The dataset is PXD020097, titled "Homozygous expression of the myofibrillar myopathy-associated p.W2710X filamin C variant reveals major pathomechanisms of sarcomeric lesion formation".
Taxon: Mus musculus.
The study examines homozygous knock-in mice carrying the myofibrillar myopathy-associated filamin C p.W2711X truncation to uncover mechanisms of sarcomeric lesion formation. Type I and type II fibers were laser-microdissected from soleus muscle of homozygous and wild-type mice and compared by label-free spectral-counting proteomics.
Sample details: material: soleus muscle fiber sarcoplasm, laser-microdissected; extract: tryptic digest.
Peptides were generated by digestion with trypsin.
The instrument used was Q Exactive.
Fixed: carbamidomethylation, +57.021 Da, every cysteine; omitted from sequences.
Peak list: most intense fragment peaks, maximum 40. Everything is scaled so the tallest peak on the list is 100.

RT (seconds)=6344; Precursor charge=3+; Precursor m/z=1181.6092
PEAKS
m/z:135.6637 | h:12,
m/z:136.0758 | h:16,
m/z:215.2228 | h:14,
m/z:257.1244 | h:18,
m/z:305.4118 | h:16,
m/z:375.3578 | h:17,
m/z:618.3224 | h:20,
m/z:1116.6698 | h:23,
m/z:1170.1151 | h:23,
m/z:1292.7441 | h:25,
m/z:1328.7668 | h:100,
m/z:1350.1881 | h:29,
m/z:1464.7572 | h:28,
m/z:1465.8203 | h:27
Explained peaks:
136.0758,Y immonium
257.1244,int(QQ)
618.3224,b5
1116.6698,y10
1328.7668,y12
1465.8203,y13
Candidate: YVQQVQVSCLDELEICIHPDGVIPTLTFLR [0.60]